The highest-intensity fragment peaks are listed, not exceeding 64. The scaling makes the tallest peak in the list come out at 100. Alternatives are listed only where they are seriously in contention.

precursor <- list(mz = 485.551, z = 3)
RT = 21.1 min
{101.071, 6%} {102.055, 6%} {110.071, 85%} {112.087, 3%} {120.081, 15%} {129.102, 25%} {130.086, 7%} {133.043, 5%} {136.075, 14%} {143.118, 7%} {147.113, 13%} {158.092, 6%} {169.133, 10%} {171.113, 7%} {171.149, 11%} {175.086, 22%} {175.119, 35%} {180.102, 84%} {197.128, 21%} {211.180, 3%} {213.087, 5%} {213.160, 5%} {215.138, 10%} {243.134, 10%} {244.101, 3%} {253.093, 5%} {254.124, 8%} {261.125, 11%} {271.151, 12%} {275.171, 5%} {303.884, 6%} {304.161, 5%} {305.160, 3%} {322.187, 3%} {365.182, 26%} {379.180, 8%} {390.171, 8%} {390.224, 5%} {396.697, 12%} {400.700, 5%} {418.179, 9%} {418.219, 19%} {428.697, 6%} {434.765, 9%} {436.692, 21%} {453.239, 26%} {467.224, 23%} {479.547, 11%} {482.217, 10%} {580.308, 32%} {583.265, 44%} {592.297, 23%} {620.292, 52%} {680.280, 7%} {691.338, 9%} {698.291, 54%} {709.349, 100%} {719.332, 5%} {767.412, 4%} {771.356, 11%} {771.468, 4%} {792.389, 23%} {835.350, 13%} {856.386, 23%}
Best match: NRFW(ox)HDTC(cam)FR
ID confidence: 0.90
Molecular formula: C64H87N21O17S; Calculated mass: 1453.6310 Da; Bond coverage: 8 of 9; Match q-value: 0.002; Precursor neutral mass: 1453.631 Da
Annotation: H immonium 110.07; y5 698.29; b4 620.29; y4 583.27; y1 175.12; a4 592.30; b6++ 436.69; b3 418.22; F immonium 120.08; y6 835.35; b2 271.15; parent-H2O+++ 479.55; y3 482.22; y6++ 418.18; b5++ 379.18; b2-NH3 254.12; y5-H2O 680.28; y1-NH3 158.09; C(cam) immonium 133.04; a3 390.22; y2 322.19; y2-NH3 305.16; R-NH3 immonium 112.09

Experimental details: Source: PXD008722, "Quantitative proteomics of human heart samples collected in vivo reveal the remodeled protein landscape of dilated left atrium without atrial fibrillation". The sample analysed here came from Homo sapiens. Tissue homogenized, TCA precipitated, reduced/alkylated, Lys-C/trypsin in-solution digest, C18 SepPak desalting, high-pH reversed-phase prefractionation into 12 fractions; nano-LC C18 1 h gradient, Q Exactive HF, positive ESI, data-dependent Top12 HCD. Conditions of this sample: material: right atrium biopsy; clinical group: mitral valve regurgitation; fraction: 8. The protease used was trypsin. Frag. method: HCD.